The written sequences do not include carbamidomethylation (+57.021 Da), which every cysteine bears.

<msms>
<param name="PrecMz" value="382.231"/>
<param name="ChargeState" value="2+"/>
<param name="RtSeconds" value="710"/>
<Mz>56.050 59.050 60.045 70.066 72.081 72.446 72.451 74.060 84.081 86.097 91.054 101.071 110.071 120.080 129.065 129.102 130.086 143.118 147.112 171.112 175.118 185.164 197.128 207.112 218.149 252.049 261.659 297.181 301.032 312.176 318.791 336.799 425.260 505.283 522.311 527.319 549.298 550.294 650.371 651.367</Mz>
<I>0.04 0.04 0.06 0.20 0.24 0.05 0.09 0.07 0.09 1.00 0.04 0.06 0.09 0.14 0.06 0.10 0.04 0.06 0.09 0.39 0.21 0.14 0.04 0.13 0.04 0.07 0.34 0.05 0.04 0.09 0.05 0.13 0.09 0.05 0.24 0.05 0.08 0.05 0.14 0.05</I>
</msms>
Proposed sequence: LGAPLHR [very high, 99%]
Modified residues: none | Formula: C34H58N12O8 | Matched intensity: 61% | Protein match: S-methyl-5'-thioadenosine phosphorylase (mtnP, A0A0K2GHH8) | Position in protein: 154-160 | Organism: Nitrospira moscoviensis | Order not fixed by the main ion series: none
Annotated peaks: P immonium 70.066; L/I immonium 86.097; internal GA-CO 101.071; H immonium 110.071; internal GA 129.065; a2 143.118; b2 171.112; y1 175.118; y4^2 261.659; y5^2 297.181; y2 312.176; y3 425.260; y4-NH3 505.283; y4 522.311; y6 650.371

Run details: Taxonomy: Nitrospira moscoviensis. Experimental condition: run type: fraction series; strain: M-1; genome: NZ_CP011801.1; material: cells; medium: NOB mineral salts medium with nitrite; setting: membrane bioreactor, steady state; extract: soluble protein fraction, high pH reversed-phase fractionated; fraction: high pH fraction 4. The digestion used trypsin. Data acquired on Q Exactive.